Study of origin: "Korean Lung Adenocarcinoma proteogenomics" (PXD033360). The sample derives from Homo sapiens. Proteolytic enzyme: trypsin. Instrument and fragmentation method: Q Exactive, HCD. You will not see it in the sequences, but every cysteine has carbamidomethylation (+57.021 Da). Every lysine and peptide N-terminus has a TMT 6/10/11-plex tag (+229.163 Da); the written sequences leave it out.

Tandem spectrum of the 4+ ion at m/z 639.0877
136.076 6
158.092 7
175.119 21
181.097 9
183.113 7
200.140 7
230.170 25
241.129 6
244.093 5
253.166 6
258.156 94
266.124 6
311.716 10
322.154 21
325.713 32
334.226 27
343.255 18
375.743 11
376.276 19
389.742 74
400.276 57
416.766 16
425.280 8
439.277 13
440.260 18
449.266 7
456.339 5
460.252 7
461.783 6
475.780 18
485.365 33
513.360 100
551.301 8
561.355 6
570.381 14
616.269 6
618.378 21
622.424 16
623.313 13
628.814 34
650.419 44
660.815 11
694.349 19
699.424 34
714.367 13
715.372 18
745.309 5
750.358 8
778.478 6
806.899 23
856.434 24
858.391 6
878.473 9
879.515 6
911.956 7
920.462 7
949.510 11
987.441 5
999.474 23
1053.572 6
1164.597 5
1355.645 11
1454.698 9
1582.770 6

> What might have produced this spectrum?
LGLHQVLQDLREIENEDM[+15.9949]R
Confidence: confident

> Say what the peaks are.
158.09 → y1-17
175.12 → y1
230.17 → whole tag
258.16 → y2-64
322.15 → y2
325.71 → b4^2+
343.26 → b1
389.74 → b5^2+
400.28 → b2
439.28 → b6^2+
485.37 → a3
513.36 → b3
616.27 → y5-64
622.42 → a4
628.81 → y10-64^2+
650.42 → b4
660.82 → y10^2+
745.31 → y6-64
778.48 → b5
858.39 → y7-64
987.44 → y8-64
Looks chimeric with: IINEPTAAAIAYGLDR (3+, m/z 639.69): b2 456.34, y4 460.25, b3 570.38, y5 623.31, y6 694.35, b4 699.42, y8 878.47, y9 949.51